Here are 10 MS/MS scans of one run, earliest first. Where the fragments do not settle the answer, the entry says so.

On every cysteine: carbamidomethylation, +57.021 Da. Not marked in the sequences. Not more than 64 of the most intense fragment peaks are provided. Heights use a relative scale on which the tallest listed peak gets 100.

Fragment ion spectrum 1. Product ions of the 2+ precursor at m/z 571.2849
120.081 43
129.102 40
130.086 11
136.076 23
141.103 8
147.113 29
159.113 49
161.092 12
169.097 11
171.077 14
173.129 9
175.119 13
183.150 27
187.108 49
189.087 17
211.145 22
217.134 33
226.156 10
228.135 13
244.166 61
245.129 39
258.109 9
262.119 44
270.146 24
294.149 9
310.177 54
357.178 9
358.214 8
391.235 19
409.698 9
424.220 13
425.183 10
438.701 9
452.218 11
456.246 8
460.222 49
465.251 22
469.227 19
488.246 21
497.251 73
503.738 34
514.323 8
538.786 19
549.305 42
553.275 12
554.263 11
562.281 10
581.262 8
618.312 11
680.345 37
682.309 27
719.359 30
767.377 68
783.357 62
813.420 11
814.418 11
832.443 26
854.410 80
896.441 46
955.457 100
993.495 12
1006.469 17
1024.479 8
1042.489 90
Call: VSTSSMGTFPK
Probability correct: 99%
Mass error: +5.9 ppm | Peptide ends: one end was not made by the enzyme
Peak assignments: 955.457 -> y9, 1042.489 -> y10, 854.410 -> y8, 767.377 -> y7, 244.166 -> y2, 159.113 -> a2, 187.108 -> b2, 120.081 -> imm. F, 549.305 -> y5, 129.102 -> y1-H2O, 245.129 -> int(FP), 680.345 -> y6, 217.134 -> int(FP-CO), 147.113 -> y1, 270.146 -> b3-H2O, 469.227 -> y9-H2O^2, 391.235 -> y3, 189.087 -> int(ST), 171.077 -> int(ST-H2O), 161.092 -> int(ST-CO), 130.086 -> y1-NH3, 169.097 -> b2-H2O, 226.156 -> y2-H2O, 562.281 -> precursor-H2O^2, 357.178 -> b4-H2O, 1024.479 -> y10-H2O

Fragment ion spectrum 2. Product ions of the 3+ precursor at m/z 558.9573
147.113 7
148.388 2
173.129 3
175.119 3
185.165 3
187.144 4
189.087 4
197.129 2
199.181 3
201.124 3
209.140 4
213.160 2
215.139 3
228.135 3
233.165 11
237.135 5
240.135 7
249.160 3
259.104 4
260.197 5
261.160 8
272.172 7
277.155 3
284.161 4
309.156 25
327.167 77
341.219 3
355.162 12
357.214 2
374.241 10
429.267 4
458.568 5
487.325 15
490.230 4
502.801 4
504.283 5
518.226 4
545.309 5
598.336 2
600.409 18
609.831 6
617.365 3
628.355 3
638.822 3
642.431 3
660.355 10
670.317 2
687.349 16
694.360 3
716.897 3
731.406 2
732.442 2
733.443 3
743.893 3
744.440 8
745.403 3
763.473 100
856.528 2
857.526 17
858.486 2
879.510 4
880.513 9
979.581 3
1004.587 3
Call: STLPSDFCGLTHLVK
Probability correct: 55%
Peak assignments: 687.349 -> y12^2, 147.113 -> y1, 458.568 -> y12^3, 189.087 -> b2, 284.161 -> b3-H2O, 743.893 -> y13^2, 638.822 -> y11^2

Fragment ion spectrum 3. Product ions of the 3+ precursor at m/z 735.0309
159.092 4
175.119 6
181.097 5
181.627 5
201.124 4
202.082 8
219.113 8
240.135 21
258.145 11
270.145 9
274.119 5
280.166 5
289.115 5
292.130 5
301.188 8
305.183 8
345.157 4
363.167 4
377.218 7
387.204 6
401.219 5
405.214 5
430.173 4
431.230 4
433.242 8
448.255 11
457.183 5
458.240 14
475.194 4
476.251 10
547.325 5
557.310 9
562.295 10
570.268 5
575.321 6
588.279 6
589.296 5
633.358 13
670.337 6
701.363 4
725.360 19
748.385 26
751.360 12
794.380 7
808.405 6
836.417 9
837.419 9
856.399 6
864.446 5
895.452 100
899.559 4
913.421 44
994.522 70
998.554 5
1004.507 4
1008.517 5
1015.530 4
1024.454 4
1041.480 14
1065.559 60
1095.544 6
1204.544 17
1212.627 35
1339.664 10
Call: SNSWILPTVYQGMYNATTR picked at isotope +1
Probability correct: 99%
Peak assignments: 913.421 -> y8, 725.360 -> y6, 1204.544 -> y10, 1041.480 -> y9, 751.360 -> y13^2, 448.255 -> y4, 562.295 -> y5, 202.082 -> b2, 377.218 -> y3, 175.119 -> y1, 856.399 -> y7, 387.204 -> int(SWI), 588.279 -> b5, 570.268 -> b5-H2O, 289.115 -> b3, 457.183 -> b4-H2O, 864.446 -> y15^2, 589.296 -> int(PTVYQ), 701.363 -> b6, 431.230 -> y4-NH3, 475.194 -> b4, 1024.454 -> y9-NH3, 159.092 -> imm. W

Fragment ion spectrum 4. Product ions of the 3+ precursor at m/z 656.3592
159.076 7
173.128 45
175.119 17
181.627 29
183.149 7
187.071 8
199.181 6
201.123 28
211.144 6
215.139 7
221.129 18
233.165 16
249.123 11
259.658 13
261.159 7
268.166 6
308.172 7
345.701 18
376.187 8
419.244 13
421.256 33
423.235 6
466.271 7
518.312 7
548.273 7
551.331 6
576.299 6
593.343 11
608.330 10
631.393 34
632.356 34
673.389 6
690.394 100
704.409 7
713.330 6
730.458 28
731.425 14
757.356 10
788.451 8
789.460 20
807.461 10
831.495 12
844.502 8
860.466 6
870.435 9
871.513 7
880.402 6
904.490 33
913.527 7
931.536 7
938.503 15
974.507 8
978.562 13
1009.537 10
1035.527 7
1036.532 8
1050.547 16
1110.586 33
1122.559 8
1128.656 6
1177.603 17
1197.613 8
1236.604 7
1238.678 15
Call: HGLIPLVNSMDVPGIFTR picked at isotope +1
Probability correct: 99%
Peak assignments: 690.394 -> y6, 631.393 -> b6, 904.490 -> y8, 421.256 -> b4, 730.458 -> b7, 789.460 -> y7, 221.129 -> int(FT-CO), 345.701 -> y6^2, 175.119 -> y1, 1177.603 -> b11, 233.165 -> int(IF-CO), 259.658 -> b5^2, 593.343 -> y5, 249.123 -> int(FT), 1122.559 -> y10, 1036.532 -> y9 M+1, 844.502 -> b8, 1035.527 -> y9, 1236.604 -> y11, 931.536 -> b9, 261.159 -> int(IF), 183.149 -> int(IP-CO), 518.312 -> b5, 308.172 -> b3, 466.271 -> b9^2, 913.527 -> b9-H2O, 268.166 -> int(PGI), 211.144 -> int(IP), 423.235 -> y3

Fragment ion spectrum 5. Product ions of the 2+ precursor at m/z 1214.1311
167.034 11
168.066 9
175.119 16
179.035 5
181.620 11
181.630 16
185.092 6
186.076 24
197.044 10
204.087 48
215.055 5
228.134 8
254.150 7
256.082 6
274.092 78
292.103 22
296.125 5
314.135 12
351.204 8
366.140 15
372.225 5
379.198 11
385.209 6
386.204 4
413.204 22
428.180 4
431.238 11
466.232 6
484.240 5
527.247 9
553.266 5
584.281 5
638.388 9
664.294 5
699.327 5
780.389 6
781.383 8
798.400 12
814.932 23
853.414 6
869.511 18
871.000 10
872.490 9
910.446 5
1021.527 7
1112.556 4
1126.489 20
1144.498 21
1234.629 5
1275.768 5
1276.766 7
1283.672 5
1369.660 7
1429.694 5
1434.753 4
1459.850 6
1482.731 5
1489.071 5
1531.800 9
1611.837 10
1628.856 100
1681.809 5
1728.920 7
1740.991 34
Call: ASLNPSEVPPSLVNEDFLQELK picked at isotope +1
Probability correct: 90%
Peak assignments: 1628.856 -> y14, 814.932 -> y14^2, 413.204 -> int(PSEV), 314.135 -> int(PSE), 798.400 -> b8, 1611.837 -> y14-NH3, 1531.800 -> y13, 781.383 -> b8-NH3, 1021.527 -> y8, 254.150 -> b3-H2O, 780.389 -> b8-H2O, 466.232 -> b5-NH3, 699.327 -> b7, 296.125 -> int(PSE-H2O), 1234.629 -> y10, 553.266 -> b6-NH3, 428.180 -> int(NPSE), 386.204 -> b4, 1434.753 -> y12

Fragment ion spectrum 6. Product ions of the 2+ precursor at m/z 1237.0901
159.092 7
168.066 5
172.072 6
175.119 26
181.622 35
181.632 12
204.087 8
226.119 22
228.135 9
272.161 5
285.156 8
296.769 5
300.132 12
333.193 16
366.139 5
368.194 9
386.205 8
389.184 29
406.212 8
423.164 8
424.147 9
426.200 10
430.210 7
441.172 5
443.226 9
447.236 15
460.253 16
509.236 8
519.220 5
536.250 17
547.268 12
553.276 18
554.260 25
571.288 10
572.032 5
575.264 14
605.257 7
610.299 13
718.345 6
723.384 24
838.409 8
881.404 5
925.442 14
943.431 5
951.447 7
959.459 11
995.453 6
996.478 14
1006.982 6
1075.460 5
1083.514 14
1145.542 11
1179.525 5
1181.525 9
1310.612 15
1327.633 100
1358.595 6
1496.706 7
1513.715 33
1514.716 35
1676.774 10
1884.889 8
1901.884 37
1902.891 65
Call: TGLNGQPQYWPFSASDLYNWK picked at isotope +1
Probability correct: 99%
Peak assignments: 1327.633 -> y11, 1902.891 -> y15 M+1, 1901.884 -> y15, 1514.716 -> y12 M+1, 1513.715 -> y12, 389.184 -> int(PQY), 554.260 -> b6-NH3, 723.384 -> y5, 226.119 -> int(QP), 553.276 -> b6-H2O, 333.193 -> y2, 447.236 -> y3, 1310.612 -> y11-NH3, 1083.514 -> y9, 996.478 -> y8, 925.442 -> y7, 575.264 -> int(PQYW), 610.299 -> y4, 300.132 -> int(NGQ), 1145.542 -> b10, 959.459 -> b9, 1676.774 -> y13, 426.200 -> b5-NH3, 571.288 -> b6, 368.194 -> b4-H2O, 228.135 -> int(LN), 443.226 -> b5, 386.205 -> b4, 285.156 -> int(GLN), 838.409 -> y6, 605.257 -> int(PFSASD), 159.092 -> imm. W, 951.447 -> y15^2, 430.210 -> y3-NH3, 172.072 -> int(NG), 272.161 -> b3

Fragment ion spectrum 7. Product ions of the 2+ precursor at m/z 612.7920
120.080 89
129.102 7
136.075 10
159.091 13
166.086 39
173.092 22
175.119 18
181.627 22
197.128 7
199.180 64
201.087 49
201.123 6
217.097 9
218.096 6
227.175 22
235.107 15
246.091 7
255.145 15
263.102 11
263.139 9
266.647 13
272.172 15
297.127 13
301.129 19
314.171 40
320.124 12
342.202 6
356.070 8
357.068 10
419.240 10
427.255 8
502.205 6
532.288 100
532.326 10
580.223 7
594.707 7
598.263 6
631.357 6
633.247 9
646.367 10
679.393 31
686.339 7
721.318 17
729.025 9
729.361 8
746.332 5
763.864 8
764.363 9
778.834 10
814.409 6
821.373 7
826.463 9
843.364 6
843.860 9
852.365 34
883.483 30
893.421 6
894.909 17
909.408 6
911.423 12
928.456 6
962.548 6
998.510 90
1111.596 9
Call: AEILSNWNMF
Probability correct: 99%
Mass error: +4.0 ppm | Peptide ends: one end was not made by the enzyme
Peak assignments: 120.080 -> imm. F, 201.087 -> b2, 314.171 -> b3, 166.086 -> y1, 173.092 -> a2, 297.127 -> y2, 159.091 -> imm. W, 427.255 -> b4, 580.223 -> y4-NH3, 502.205 -> int(SNWN), 928.456 -> b8, 814.409 -> b7

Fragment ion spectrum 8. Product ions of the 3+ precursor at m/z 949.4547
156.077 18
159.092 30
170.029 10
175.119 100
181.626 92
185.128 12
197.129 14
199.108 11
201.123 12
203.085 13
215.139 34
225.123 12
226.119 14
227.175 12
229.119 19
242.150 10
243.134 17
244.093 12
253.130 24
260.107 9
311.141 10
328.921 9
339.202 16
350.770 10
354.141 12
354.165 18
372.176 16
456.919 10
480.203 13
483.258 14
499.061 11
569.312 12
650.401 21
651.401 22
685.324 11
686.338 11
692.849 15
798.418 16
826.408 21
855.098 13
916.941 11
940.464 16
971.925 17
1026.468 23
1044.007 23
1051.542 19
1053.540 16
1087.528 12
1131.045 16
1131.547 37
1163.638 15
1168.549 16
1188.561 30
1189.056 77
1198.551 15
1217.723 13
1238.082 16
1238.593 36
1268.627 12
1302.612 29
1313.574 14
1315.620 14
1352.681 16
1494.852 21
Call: EIEVDSSPSVLEILDTAGTEQFASMR with a sodium ion in place of a proton (+21.982 Da); the site is not settled
Probability correct: 40%
Peak assignments: 175.119 -> y1, 1189.056 -> y22^2 M+1, 1131.547 -> y21^2 M+1, 1238.593 -> y23^2 M+1, 215.139 -> a2, 1188.561 -> y22^2, 1302.612 -> y24^2, 1026.468 -> y9, 1044.007 -> y19^2, 354.165 -> b3-H2O, 243.134 -> b2, 1131.045 -> y21^2, 372.176 -> b3, 1238.082 -> y23^2, 1198.551 -> y11, 1313.574 -> y12, 1087.528 -> y20^2, 225.123 -> b2-H2O

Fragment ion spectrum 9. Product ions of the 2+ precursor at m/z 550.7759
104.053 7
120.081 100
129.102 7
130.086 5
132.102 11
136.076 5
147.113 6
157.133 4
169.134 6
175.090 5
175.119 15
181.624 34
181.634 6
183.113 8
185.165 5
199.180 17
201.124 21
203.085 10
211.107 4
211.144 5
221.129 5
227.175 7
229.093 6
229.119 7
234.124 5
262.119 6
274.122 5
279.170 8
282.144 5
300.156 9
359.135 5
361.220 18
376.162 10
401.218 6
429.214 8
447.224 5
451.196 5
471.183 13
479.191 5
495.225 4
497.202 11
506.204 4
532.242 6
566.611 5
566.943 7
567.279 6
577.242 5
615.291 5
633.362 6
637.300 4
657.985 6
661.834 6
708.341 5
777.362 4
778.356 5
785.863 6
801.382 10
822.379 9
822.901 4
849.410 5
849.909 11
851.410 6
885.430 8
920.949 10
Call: EVAFFNNFL
Probability correct: 99%
Mass error: +3.1 ppm | Peptide ends: one end was not made by the enzyme
Peak assignments: 120.081 -> imm. F, 201.124 -> a2, 132.102 -> y1, 376.162 -> int(FNN), 822.379 -> b7, 300.156 -> b3, 429.214 -> b4-H2O, 279.170 -> y2, 229.119 -> b2, 708.341 -> b6, 447.224 -> b4, 282.144 -> b3-H2O, 211.107 -> b2-H2O, 637.300 -> y5-NH3

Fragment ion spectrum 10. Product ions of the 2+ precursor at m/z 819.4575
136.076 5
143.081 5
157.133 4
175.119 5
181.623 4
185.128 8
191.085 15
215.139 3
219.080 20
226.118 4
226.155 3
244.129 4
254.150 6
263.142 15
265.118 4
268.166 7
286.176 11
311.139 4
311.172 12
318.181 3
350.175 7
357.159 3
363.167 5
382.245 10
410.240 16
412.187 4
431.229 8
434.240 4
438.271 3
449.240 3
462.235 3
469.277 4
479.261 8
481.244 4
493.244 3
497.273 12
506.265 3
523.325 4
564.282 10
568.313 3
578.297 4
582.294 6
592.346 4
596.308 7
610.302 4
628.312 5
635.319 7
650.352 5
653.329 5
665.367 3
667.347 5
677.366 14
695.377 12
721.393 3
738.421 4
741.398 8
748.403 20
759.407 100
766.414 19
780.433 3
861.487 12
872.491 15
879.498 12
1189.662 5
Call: ALTYFVALPGVGVSML
Probability correct: 99%
Mass error: +6.5 ppm | Peptide ends: one end was not made by the enzyme
Peak assignments: 759.407 -> y8, 219.080 -> int(SM), 748.403 -> b7-H2O, 766.414 -> b7, 410.240 -> int(PGVGV), 191.085 -> int(SM-CO), 263.142 -> y2, 872.491 -> y9, 677.366 -> b6-H2O, 879.498 -> b8, 695.377 -> b6, 311.172 -> int(PGVG), 861.487 -> b8-H2O, 497.273 -> int(PGVGVS), 286.176 -> b3, 431.229 -> b4-H2O, 741.398 -> y8-H2O, 185.128 -> b2, 268.166 -> b3-H2O, 350.175 -> y3, 596.308 -> b5, 254.150 -> int(PGV), 1189.662 -> b12, 136.076 -> imm. Y, 157.133 -> a2, 244.129 -> int(GVS), 412.187 -> int(TYF), 265.118 -> int(TY), 226.118 -> int(GVS-H2O), 578.297 -> b5-H2O, 311.139 -> int(YF), 481.244 -> int(YFVA), 738.421 -> a7, 506.265 -> y5, 568.313 -> a5, 215.139 -> int(LT), 318.181 -> int(FVA), 449.240 -> b4

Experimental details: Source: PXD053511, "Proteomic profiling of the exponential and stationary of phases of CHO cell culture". The material is from Cricetulus griseus. Sample conditions: strain: CHO-K1GS (non-antibody producing); material: cell pellet; medium: CD FortiCHO with 4 mM L-glutamine; treatment: cycloheximide before harvest; dose: 100 µg/ml for 5 min; time: 96 h (exponential phase). The proteins underwent trypsin digestion. The peptide ions were fragmented by HCD; the mass spectrometer was Orbitrap Eclipse.